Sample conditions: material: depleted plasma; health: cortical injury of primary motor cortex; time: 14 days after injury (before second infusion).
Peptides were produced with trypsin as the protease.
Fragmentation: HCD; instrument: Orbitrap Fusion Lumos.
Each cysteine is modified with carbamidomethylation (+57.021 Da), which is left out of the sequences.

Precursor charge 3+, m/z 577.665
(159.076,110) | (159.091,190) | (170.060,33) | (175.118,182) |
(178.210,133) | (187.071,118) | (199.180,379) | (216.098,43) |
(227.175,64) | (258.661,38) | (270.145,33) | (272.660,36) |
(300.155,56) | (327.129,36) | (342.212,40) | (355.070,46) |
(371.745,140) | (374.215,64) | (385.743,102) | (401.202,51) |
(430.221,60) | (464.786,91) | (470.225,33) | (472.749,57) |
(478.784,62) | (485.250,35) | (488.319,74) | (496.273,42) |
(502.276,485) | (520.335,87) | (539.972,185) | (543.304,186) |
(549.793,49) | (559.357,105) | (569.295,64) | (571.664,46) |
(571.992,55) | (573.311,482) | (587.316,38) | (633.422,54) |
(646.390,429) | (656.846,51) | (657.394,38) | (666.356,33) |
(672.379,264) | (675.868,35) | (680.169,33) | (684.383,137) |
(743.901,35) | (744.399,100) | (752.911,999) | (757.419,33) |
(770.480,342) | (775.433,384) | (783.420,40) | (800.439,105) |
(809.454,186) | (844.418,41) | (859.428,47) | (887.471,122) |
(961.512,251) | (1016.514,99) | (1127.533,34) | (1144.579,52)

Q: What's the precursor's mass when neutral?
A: Evaluating 3 × (m/z − 1.00728) gives 1729.973 Da.

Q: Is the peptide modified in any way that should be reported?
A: None.

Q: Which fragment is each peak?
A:
175.12 y1 +R
488.32 y4 +SLL
559.36 y5 +A
646.39 y6 +S
775.43 y7 +E
961.51 y8 +W
549.79 y9(2+) +H
684.38 y11(2+) +RI
752.91 y12(2+) +H
809.45 y13(2+) +I
539.97 y13(3+)
227.18 b2 +II
520.34 b4 +HR
633.42 b5 +I
770.48 b6 +H
385.74 b6(2+)
478.78 b7(2+) +W
543.30 b8(2+) +E
757.42 y7-H2O
472.75 y8-NH3(2+)
675.87 y11-NH3(2+)
743.90 y12-H2O(2+)
744.40 y12-NH3(2+)
800.44 y13-H2O(2+)
656.85 b11-H2O(2+)
199.18 a2
571.66 precursor-H2O(3+)
571.99 precursor-NH3(3+)
159.08 SA internal
159.09 immonium W

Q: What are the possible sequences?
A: IIHRIHWESASLLR
Certainty: very strong
Likely interfering peptide: DALTSVQESQVAQQAR (3+, m/z 577.63): b2 187.07, b3 300.16, y3 374.22, b4 401.20, y4 502.28, y5 573.31, y6 672.38, y8 887.47, y9 1016.51, y10 1144.58